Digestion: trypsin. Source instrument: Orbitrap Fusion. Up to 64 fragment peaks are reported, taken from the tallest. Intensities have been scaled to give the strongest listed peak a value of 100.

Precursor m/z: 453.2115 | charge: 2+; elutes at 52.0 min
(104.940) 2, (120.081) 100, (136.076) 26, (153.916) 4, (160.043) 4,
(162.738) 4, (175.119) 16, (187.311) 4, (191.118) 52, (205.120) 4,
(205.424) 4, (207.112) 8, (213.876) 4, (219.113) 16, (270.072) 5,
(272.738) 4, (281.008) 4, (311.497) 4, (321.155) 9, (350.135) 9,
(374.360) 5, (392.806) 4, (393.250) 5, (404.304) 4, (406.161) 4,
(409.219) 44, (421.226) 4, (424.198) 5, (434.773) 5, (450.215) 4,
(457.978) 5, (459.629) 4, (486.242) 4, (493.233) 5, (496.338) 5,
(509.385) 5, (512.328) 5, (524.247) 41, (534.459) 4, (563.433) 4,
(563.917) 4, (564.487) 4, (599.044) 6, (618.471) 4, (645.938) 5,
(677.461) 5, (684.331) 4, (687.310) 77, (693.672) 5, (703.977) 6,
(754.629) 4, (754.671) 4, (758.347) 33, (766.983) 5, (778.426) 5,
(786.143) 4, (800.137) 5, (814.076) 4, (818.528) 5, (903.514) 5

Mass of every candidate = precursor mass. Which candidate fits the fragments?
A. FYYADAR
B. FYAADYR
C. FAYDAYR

Answer: C
Series b and y, matched ions: 2 for A, 3 for B and 6 for C.

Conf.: firm
Assigned peaks:
  175.12 y1
  409.22 y3
  524.25 y4
  687.31 y5
  758.35 y6
  219.11 b2
  321.16 y2-NH3
  191.12 a2
  350.14 internal-AYD
  120.08 imm F
  136.08 imm Y